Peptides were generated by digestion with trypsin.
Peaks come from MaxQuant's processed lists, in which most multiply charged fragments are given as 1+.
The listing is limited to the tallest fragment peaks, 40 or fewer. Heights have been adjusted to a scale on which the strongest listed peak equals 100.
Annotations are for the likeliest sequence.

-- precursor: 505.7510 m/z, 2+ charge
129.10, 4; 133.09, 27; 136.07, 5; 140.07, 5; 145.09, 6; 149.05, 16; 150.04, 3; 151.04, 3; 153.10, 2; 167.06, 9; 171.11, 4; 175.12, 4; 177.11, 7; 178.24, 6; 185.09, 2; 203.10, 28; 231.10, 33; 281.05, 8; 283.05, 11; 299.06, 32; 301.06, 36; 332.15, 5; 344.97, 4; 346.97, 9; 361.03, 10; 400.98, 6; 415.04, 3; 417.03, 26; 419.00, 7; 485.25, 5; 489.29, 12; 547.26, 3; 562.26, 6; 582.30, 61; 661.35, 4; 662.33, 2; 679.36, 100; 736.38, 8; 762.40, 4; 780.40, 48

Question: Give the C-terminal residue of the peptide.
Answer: Arginine, i.e. R.

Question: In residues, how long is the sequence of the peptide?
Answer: 8 residues.

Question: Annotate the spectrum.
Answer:
y1 +R: 175.12
y3 +FY: 485.25
y4 +P: 582.30
y5 +P: 679.36
y6 +T: 780.40
b2 +TE: 231.10
b3 +T: 332.15
y5-NH3: 662.33
y6-H2O: 762.40
a2: 203.10
Y immonium: 136.07

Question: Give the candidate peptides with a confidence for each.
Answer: TETPPFYR [99%]

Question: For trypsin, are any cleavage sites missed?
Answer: No, none.